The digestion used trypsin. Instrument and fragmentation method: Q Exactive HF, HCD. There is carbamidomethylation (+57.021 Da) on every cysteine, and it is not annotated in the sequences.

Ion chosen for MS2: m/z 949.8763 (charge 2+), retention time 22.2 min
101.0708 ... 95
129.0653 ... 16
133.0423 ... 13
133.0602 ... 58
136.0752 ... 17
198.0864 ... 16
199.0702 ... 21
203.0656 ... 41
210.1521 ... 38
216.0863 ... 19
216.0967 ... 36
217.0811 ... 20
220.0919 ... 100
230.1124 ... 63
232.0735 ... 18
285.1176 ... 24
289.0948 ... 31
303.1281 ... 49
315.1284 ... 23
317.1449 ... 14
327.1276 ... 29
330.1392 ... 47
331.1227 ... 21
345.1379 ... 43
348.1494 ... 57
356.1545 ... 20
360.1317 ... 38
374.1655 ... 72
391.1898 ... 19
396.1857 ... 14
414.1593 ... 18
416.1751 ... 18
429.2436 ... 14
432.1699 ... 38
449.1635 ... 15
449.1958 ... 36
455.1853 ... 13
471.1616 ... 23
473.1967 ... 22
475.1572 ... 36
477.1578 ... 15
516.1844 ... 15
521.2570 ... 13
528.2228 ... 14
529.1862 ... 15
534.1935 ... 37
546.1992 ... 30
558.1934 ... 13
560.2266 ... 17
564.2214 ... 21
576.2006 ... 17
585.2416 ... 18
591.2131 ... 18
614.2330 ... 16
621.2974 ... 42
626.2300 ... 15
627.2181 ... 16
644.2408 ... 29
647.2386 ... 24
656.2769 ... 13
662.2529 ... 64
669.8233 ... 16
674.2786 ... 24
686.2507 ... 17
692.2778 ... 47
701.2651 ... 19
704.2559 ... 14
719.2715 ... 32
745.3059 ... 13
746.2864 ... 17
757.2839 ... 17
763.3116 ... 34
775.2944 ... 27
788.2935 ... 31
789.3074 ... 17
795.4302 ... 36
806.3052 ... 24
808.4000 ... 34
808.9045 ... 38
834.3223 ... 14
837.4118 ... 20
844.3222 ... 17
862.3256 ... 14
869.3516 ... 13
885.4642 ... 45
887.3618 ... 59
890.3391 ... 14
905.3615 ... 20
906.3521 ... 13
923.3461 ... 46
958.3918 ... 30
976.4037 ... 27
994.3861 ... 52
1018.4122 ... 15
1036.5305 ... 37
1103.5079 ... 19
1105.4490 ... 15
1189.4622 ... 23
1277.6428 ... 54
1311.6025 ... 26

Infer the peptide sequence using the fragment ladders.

The precursor appears at m/z 949.8763 with charge 2+; its neutral mass is 1897.738 Da.

y ladder as read from the C-terminus, with water plus a proton (19.018) as the base:
y1 133.0602: +114.0424 = N
y2 220.0919: +87.0317 = S
y3 348.1494: +128.0575 = Q
y4 449.1958: +101.0464 = T
y5 564.2214: +115.0256 = D
y(n) 692.2778: +128.0564 = possibly Q, or A + G
y(n) 763.3116: +71.0338 = A
y(n) 923.3461: +160.0345 = C(+57.02)
y(n) 994.3861: +71.0400 = A
Last y ion to MH+: 904.36 = unidentified residues

From the N-terminus, the b series, with one proton (1.007) as its origin:
b(n) 303.1281: +302.1208 = unidentified residues
b(n) 374.1655: +71.0374 = A
b(n) 534.1935: +160.0280 = C(+57.02)
b(n) 591.2131: +57.0196 = G
b(n) 662.2529: +71.0398 = A
b(n) 719.2715: +57.0186 = G
b(n) 806.3052: +87.0337 = S
b(n) 905.3615: +99.0563 = V
b(n) 976.4037: +71.0422 = A

That gives [302.1208 Da]ACGAGSVACA[128.0564 Da]DTQSN; these steps do not settle the rest.

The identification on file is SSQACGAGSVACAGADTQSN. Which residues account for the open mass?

Gap 302.1208 -> SSQ (302.123)
Gap 128.0564 -> GA (128.059)
Total: 1897.753 Da calculated, 1897.738 Da from the precursor.

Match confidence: 0.99
Peak labels:
| m/z | ion |
|---|---|
| 101.0708 | immonium Q |
| 129.0653 | GA internal |
| 133.0423 | immonium C(cam) |
| 133.0602 | y1 |
| 198.0864 | SQ-H2O internal |
| 199.0702 | DT-H2O internal |
| 203.0656 | y2-NH3 |
| 216.0967 | SQ internal |
| 217.0811 | DT internal |
| 220.0919 | y2 |
| 230.1124 | TQ internal |
| 232.0735 | AC internal |
| 285.1176 | b3-H2O |
| 289.0948 | ACG internal |
| 303.1281 | b3 |
| 315.1284 | AGAD internal |
| 317.1449 | TQS internal |
| 327.1276 | DTQ-H2O internal |
| 330.1392 | y3-H2O |
| 331.1227 | y3-NH3 |
| 345.1379 | DTQ internal |
| 348.1494 | y3 |
| 356.1545 | b4-H2O |
| 360.1317 | QAC internal |
| 374.1655 | b4 |
| 416.1751 | ADTQ internal |
| 432.1699 | y4-NH3 |
| 449.1958 | y4 |
| 516.1844 | b5-H2O |
| 534.1935 | b5 |
| 564.2214 | y5 |
| 591.2131 | b6 |
| 644.2408 | b7-H2O |
| 662.2529 | b7 |
| 674.2786 | y7-H2O |
| 692.2778 | y7 |
| 701.2651 | b8-H2O |
| 719.2715 | b8 |
| 745.3059 | y8-H2O |
| 746.2864 | y8-NH3 |
| 763.3116 | y8 |
| 788.2935 | b9-H2O |
| 806.3052 | b9 |
| 887.3618 | b10-H2O |
| 905.3615 | b10 |
| 923.3461 | y9 |
| 958.3918 | b11-H2O |
| 976.4037 | b11 |
| 994.3861 | y10 |
| 1189.4622 | b13-H2O |